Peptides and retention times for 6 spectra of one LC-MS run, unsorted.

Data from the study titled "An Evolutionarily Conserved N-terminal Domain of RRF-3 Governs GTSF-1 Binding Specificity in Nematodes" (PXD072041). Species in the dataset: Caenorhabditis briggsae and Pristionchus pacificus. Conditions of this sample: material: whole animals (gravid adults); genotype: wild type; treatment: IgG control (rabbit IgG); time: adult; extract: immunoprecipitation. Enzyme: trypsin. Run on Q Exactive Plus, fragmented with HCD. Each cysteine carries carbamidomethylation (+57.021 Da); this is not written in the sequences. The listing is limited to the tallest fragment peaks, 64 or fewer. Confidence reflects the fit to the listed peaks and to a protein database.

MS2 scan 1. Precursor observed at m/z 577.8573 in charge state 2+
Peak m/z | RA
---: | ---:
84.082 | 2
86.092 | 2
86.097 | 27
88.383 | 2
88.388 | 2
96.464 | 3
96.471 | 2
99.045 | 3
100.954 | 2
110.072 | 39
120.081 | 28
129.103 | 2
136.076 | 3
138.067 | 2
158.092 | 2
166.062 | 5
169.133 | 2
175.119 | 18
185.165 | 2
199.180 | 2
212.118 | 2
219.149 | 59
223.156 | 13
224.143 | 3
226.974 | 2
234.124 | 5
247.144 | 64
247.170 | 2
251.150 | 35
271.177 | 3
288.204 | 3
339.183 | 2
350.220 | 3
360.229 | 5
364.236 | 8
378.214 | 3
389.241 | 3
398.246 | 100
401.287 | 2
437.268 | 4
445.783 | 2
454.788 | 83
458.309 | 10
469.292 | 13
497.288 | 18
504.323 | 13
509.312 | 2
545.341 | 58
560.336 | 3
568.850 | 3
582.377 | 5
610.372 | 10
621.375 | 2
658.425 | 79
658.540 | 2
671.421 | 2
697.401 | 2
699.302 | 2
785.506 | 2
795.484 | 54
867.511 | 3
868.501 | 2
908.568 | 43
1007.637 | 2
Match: FVLHLSGILR - 99%
Identified fragments: 398.25 (y(7)++), 454.79 (y(8)++), 658.43 (y(6)), 247.14 (b(2)), 219.15 (a(2)), 545.34 (y(5)), 795.48 (y(7)), 908.57 (y(8)), 110.07 (imm. H), 251.15 (int LH), 120.08 (imm. F), 86.10 (imm. L/I), 175.12 (y(1)), 497.29 (b(4)), 223.16 (int LH-CO), 504.32 (y(9)++), 469.29 (a(4)), 458.31 (y(4)), 610.37 (b(5)), 364.24 (int LHL), 582.38 (a(5)), 360.23 (b(3)), 568.85 (prec-H2O++), 288.20 (y(2)), 271.18 (y(2)-NH3), 389.24 (y(7)-H2O++), 350.22 (int VLH), 867.51 (b(8)), 445.78 (y(8)-H2O++), 697.40 (b(6)), 158.09 (y(1)-NH3), 1007.64 (y(9)), 401.29 (y(3))
RT (min): 82.1

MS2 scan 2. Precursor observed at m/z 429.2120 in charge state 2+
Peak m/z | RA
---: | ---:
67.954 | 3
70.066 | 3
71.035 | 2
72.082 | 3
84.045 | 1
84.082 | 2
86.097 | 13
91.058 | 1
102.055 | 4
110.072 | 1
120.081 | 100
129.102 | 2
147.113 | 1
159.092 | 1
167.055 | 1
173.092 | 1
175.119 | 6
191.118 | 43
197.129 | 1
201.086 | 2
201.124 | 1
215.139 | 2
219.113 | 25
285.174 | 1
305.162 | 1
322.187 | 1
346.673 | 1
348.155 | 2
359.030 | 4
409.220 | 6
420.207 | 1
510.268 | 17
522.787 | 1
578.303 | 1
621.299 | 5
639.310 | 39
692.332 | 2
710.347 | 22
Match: FAETSFR - 99%
Identified fragments: 120.08 (imm. F), 191.12 (a(2)), 639.31 (y(5)), 219.11 (b(2)), 710.35 (y(6)), 510.27 (y(4)), 175.12 (y(1)), 409.22 (y(3)), 621.30 (y(5)-H2O), 102.06 (imm. E), 692.33 (y(6)-H2O), 201.09 (int AE), 348.16 (b(3)), 322.19 (y(2)), 346.67 (y(6)-H2O++), 305.16 (y(2)-NH3), 173.09 (int AE-CO), 420.21 (prec-H2O++), 84.05 (imm. E-H2O)
RT (min): 44.3

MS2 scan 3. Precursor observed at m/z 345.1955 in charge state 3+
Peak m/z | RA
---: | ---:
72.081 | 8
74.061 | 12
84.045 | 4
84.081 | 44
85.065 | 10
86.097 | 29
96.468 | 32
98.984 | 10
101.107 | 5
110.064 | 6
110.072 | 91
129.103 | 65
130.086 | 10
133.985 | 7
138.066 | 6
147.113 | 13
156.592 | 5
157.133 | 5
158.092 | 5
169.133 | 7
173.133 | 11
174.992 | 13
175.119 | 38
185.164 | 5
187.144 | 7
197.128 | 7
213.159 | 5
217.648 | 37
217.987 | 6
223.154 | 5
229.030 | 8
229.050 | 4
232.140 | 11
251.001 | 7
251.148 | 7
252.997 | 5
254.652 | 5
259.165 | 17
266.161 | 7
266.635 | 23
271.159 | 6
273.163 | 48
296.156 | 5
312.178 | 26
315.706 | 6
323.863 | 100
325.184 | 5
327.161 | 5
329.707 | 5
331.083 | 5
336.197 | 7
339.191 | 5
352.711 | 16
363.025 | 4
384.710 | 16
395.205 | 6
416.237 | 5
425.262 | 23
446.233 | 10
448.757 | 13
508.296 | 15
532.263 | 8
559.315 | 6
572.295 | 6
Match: HKPVM(+15.99)IHR - 99%
Identified fragments: 323.86 (prec-CH4SO+++), 110.07 (imm. H), 84.08 (imm. K-NH3), 175.12 (y(1)), 86.10 (imm. L/I), 312.18 (y(2)), 425.26 (y(3)), 384.71 (y(6)++), 352.71 (y(6)-CH4SO++), 508.30 (y(4)-CH4SO), 448.76 (y(7)++), 72.08 (imm. V), 266.16 (b(2)), 572.30 (y(4)), 156.59 (y(2)++), 339.19 (prec-H2O+++), 296.16 (b(5)-H2O++), 101.11 (imm. K), 158.09 (y(1)-NH3)
RT (min): 10.7

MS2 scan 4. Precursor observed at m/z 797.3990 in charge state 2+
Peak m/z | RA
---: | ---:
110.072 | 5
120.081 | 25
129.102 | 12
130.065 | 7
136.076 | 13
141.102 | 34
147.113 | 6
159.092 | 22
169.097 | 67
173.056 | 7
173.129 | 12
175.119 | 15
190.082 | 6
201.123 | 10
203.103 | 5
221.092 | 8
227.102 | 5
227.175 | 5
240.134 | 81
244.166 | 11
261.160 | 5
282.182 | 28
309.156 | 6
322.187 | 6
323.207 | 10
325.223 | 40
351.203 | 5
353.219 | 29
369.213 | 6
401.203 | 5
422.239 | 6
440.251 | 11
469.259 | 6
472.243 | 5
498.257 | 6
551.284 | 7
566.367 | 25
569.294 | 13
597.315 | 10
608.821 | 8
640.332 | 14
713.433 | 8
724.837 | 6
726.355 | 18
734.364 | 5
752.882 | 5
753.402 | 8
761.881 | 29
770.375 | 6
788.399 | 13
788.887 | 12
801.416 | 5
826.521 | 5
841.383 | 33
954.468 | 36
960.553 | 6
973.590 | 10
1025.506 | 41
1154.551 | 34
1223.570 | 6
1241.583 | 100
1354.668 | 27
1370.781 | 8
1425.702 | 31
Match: APALSEALDEQFFR - 99%
Identified fragments: 1241.58 (y(10)), 240.13 (b(3)), 169.10 (b(2)), 1025.51 (y(8)), 325.22 (a(4)), 954.47 (y(7)), 141.10 (a(2)), 1154.55 (y(9)), 841.38 (y(6)), 1425.70 (y(12)), 761.88 (y(13)++), 353.22 (b(4)), 282.18 (int PAL), 1354.67 (y(11)), 120.08 (imm. F), 726.36 (y(5)), 175.12 (y(1)), 640.33 (b(7)), 788.40 (prec-H2O++), 569.29 (b(6)), 173.13 (int LS-CO), 788.89 (prec-NH3++), 440.25 (b(5)), 201.12 (int LS), 597.32 (y(4)), 551.28 (b(6)-H2O), 469.26 (y(3)), 322.19 (y(2)), 369.21 (int PALS), 1223.57 (y(10)-H2O), 498.26 (int PALSE), 422.24 (b(5)-H2O), 752.88 (y(13)-H2O++), 401.20 (int ALSE)
RT (min): 86.0

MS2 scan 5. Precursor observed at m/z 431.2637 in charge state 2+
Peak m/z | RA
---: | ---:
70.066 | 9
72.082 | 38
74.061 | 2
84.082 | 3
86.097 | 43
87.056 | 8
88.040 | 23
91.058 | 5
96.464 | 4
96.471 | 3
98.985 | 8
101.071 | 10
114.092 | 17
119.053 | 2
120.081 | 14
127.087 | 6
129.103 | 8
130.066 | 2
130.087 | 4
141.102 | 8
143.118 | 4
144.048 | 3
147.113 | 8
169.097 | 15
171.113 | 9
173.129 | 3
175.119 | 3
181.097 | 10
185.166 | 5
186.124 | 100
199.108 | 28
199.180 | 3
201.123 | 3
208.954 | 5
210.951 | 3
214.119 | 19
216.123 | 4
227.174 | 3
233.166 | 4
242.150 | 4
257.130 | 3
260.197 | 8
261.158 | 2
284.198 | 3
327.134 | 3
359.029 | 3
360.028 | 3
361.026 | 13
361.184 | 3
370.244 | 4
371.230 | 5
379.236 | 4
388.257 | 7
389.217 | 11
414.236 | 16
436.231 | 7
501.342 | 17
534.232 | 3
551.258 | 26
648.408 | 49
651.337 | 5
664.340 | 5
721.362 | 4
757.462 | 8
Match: NVFLQLK - 98%
Identified fragments: 186.12 (a(2)), 648.41 (y(5)), 86.10 (imm. L/I), 72.08 (imm. V), 214.12 (b(2)), 501.34 (y(4)), 120.08 (imm. F), 389.22 (int FLQ), 101.07 (imm. Q), 260.20 (y(2)), 147.11 (y(1)), 129.10 (y(1)-H2O), 87.06 (a(1)), 388.26 (y(3)), 371.23 (y(3)-NH3), 370.24 (y(3)-H2O), 233.17 (int FL-CO), 242.15 (int LQ), 130.09 (y(1)-NH3), 84.08 (imm. K-NH3), 361.18 (b(3)), 261.16 (int FL)
RT (min): 72.4

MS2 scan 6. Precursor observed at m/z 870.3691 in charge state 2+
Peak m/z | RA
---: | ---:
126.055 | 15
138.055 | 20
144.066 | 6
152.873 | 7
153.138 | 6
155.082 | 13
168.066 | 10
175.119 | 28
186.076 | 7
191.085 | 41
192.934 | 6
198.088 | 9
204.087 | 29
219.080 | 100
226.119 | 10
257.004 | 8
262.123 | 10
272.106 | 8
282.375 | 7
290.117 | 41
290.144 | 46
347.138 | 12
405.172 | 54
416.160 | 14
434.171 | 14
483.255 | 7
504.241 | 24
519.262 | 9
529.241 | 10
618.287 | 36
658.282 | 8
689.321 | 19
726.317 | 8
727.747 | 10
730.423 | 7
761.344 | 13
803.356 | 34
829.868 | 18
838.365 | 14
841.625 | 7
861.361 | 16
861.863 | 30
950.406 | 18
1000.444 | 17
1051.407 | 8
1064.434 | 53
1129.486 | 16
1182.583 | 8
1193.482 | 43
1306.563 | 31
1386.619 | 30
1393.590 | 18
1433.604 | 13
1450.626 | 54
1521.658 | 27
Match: M(+15.99)AAGSLENM(+15.99)NANVDDR - 99%
Identified fragments: 219.08 (b(2)), 1450.63 (y(13)), 405.17 (y(3)), 1064.43 (y(9)), 290.14 (y(2)), 1193.48 (y(10)), 290.12 (b(3)), 191.09 (a(2)), 618.29 (y(5)), 803.36 (y(7)), 1306.56 (y(11)), 1386.62 (y(13)-CH4SO), 861.86 (prec-NH3++), 175.12 (y(1)), 1521.66 (y(14)), 504.24 (y(4)), 689.32 (y(6)), 950.41 (y(8)), 1393.59 (y(12)), 1000.44 (y(9)-CH4SO), 861.36 (prec-H2O++), 1129.49 (y(10)-CH4SO), 416.16 (b(5)-H2O), 838.37 (prec-CH4SO++), 434.17 (b(5)), 1433.60 (y(13)-NH3), 155.08 (b(2)-CH4SO), 761.34 (y(14)++), 347.14 (b(4)), 529.24 (b(6)-H2O), 226.12 (b(3)-CH4SO), 262.12 (a(3)), 658.28 (b(7)-H2O), 1051.41 (b(10)), 272.11 (b(3)-H2O), 483.26 (b(6)-CH4SO)
RT (min): 37.2